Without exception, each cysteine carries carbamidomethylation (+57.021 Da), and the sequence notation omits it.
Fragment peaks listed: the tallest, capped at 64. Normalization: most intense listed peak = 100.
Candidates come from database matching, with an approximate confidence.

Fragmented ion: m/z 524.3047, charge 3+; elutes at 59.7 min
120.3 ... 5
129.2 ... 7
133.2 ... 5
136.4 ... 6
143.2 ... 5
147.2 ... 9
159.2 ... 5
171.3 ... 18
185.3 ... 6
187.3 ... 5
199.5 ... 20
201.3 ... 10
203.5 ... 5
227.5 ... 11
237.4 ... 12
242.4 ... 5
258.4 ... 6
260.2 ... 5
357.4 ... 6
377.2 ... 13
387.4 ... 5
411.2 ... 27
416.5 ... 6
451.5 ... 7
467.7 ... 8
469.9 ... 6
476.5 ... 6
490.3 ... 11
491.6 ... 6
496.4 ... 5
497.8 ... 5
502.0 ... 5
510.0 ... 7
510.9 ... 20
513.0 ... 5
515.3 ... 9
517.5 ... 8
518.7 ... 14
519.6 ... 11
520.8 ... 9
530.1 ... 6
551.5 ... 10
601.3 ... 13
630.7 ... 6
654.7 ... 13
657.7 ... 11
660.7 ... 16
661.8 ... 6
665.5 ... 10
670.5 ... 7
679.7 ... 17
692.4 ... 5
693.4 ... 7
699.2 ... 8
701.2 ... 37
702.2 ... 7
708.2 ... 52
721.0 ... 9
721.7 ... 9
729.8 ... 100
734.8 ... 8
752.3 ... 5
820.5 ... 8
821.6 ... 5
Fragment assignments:
- y(1) +K, 147.2
- y(2) +I, 260.2
- y(4) +GV, 416.5
- y(9)²⁺, 551.5
- y(10)²⁺ +V, 601.3
- y(11)²⁺ +E, 665.5
- y(12)²⁺ +A, 701.2
- y(12)³⁺, 467.7
- y(13)²⁺ +G, 729.8
- a(2), 143.2
- parent-H2O³⁺, 518.7
Interpretation: LGAEVYHTLK(carb)GVIK - more likely than not, 80%
Measured neutral mass: 1569.892 Da

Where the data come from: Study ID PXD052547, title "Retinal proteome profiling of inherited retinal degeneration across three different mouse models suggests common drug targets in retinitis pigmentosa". The sample is from Mus musculus. The sample: material: retina; genotype: RhoP23H/WT heterozygous; health: retinitis pigmentosa model (autosomal dominant). enzyme=trypsin. MS/MS on Orbitrap Fusion Lumos, fragmentation by HCD. MS2 resolution: low (0.5 m/z tolerance).